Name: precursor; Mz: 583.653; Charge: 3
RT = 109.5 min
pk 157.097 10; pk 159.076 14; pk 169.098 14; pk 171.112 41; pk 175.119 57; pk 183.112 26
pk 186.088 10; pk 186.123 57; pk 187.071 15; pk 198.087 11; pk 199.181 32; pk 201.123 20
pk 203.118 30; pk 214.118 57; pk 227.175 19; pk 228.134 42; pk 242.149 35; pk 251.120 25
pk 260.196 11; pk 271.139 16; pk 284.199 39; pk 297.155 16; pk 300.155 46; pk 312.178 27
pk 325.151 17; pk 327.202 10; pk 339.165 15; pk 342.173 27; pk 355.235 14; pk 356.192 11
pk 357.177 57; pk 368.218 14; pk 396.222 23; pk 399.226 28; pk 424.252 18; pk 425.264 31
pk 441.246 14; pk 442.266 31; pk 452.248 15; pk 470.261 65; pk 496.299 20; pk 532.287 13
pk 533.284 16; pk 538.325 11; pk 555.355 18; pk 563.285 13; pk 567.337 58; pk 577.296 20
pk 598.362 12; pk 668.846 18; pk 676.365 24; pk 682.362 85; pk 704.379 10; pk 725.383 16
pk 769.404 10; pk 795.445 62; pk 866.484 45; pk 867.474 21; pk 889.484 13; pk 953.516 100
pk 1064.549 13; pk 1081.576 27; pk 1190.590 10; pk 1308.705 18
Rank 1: AGVNVGGLQSALDAAIHR (confident)
PTMs: none
Calculated mass: 1747.9329 Da
Share of listed intensity explained: 47%
Cleavages seen: 13 of 17
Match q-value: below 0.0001
Species: Cupriavidus metallidurans
Residues the ladder does not order: A1-V3, G6-L8
Annotated peaks:
* 953.516 = y9
* 682.362 = y6
* 795.445 = y7
* 567.337 = y5
* 175.119 = y1
* 214.118 = int. VGG
* 300.155 = int. ALD
* 866.484 = y8
* 228.134 = b3
* 425.264 = y3
* 1081.576 = y10
* 312.178 = y2
* 342.173 = b4
* 496.299 = y4
* 1308.705 = y13
* 325.151 = b4-NH3
* 271.139 = int. GVN
* 441.246 = b5
* 532.287 = y10-H2O++
* 1064.549 = y10-NH3
* 356.192 = int. GGLQ
* 704.379 = y14++
* 327.202 = int. VGGL

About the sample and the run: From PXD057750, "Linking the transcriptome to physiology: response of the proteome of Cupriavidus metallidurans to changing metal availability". Origin (species): Cupriavidus metallidurans CH34. Conditions of this sample: medium: Tris-buffered mineral salt medium with sodium gluconate. Cleavage enzyme: trypsin. Peptides were fragmented with HCD and the spectra were recorded on Orbitrap Exploris 480.